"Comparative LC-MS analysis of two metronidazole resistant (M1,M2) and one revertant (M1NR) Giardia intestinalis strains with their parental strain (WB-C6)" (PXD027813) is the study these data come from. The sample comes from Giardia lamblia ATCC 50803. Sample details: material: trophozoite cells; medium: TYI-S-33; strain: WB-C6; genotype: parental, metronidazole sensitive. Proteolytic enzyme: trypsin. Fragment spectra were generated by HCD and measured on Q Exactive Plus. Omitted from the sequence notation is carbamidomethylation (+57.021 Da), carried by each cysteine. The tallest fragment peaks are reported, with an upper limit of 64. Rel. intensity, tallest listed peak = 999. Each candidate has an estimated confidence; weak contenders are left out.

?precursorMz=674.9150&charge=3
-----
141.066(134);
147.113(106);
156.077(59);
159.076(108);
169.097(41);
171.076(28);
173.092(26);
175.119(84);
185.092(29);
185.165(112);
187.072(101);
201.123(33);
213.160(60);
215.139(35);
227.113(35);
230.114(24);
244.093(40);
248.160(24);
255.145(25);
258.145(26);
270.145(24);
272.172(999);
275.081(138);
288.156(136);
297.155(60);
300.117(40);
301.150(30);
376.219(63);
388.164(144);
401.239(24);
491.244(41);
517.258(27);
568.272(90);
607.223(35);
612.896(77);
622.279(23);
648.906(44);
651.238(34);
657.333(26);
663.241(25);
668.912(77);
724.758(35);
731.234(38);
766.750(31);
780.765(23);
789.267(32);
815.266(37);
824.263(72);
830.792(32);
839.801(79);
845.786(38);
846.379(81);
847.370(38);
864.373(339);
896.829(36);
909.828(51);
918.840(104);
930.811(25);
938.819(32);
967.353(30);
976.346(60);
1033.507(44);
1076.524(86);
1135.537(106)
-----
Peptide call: ADGTTECVAANECDDTQK and a calcium ion in place of two protons (+37.947 Da), position not fixed by the fragments
Confidence: 90%
Organism: Giardia intestinalis
Peak annotations: 159.08 a2, 147.11 y1, 918.84 y16^2, 187.07 b2, 839.80 y14^2, 668.91 precursor-H2O^3, 612.90 y16^3, 376.22 y3, 976.35 y17^2, 909.83 y16-H2O^2, 491.24 y4, 244.09 b3, 724.76 y12^2, 651.24 y17^3, 830.79 y14-H2O^2, 789.27 y13^2, 967.35 y17-H2O^2, 258.15 y2-NH3, 780.77 y13-NH3^2